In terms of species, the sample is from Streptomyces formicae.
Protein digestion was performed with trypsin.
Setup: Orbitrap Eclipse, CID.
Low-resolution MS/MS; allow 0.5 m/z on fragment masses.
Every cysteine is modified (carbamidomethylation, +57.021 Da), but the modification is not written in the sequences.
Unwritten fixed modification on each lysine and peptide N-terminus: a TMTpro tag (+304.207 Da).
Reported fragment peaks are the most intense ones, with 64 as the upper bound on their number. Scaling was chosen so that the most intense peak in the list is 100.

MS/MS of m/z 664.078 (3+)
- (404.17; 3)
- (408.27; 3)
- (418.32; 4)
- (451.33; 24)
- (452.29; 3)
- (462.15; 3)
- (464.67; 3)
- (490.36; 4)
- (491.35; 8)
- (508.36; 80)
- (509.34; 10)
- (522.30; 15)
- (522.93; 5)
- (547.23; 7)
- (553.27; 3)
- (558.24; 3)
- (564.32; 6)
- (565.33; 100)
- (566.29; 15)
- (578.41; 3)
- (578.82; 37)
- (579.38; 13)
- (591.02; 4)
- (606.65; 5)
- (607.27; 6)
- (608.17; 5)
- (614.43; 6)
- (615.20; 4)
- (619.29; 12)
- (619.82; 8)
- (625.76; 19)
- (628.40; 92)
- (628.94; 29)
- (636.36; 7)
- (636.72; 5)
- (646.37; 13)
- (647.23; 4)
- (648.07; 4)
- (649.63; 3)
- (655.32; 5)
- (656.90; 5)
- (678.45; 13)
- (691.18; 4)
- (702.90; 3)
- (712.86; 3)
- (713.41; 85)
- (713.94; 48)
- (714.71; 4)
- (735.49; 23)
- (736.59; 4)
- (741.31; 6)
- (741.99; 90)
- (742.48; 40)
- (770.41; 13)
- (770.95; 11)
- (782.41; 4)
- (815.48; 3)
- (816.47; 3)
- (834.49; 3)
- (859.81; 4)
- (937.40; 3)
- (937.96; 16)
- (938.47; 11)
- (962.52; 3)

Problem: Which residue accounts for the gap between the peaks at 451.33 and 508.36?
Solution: Gap 57.03: glycine (G), residue mass 57.02.

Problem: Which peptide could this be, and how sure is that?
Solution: SVPQVLDLVGLGGK
P(correct): 0.99

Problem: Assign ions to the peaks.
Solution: 565.33 y3; 628.40 b9++; 741.99 b12++; 713.41 b11++; 508.36 y2; 578.82 b8++; 451.33 y1; 735.49 y5; 522.30 b7++; 566.29 y3 13C; 678.45 y4; 770.41 b13++; 619.29 b9-H2O++; 509.34 y2 13C; 491.35 b2; 490.36 y2-H2O; 736.59 y5 13C; 834.49 y6; 815.48 b5; 452.29 y1 13C

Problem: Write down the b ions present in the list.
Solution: b2, b5, b7, b8, b9, b11, b12 and b13.

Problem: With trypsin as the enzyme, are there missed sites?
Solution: None.

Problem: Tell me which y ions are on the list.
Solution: y1, y2, y3, y4, y5 and y6.

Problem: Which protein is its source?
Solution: Cell division ATP-binding protein FtsE (ftsE, A0A291Q9H3), residues 118 to 131.